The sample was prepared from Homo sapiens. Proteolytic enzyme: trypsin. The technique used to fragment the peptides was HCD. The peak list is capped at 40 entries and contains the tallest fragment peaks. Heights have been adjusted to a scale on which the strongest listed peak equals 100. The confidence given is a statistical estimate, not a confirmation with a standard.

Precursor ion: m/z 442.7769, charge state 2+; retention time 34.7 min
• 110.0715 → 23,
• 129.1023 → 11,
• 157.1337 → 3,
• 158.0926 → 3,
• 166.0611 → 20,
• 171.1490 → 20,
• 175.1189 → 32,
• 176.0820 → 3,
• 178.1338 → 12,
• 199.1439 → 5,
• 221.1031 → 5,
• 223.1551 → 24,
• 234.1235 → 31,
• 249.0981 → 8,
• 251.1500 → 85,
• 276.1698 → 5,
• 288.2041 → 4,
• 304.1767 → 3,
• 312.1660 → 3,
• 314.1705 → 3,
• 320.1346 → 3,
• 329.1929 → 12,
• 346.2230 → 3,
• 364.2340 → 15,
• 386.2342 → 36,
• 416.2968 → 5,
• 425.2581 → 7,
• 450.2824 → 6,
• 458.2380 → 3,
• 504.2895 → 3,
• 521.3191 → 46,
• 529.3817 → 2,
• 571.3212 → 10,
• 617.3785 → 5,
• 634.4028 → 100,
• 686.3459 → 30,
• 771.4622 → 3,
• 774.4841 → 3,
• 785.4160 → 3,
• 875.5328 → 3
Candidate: LHLAFKR
Posterior probability: 0.99
Next best: n/a
PTMs: none | Chemical formula: C42H69N13O8 | Calculated mass: 883.5392 Da | Precursor error: +0.0 ppm | Bond coverage: 5 of 6 | Stretches of unproven order: F5-K6
Assigned peaks: {"175.12": "y1", "450.28": "y3", "521.32": "y4", "634.40": "y5", "771.46": "y6", "386.23": "y6(2+)", "251.15": "b2", "364.23": "b3", "158.09": "y1-NH3", "504.29": "y4-NH3", "617.38": "y5-NH3", "346.22": "b3-H2O", "223.16": "a2", "276.17": "internal FK", "110.07": "imm H"}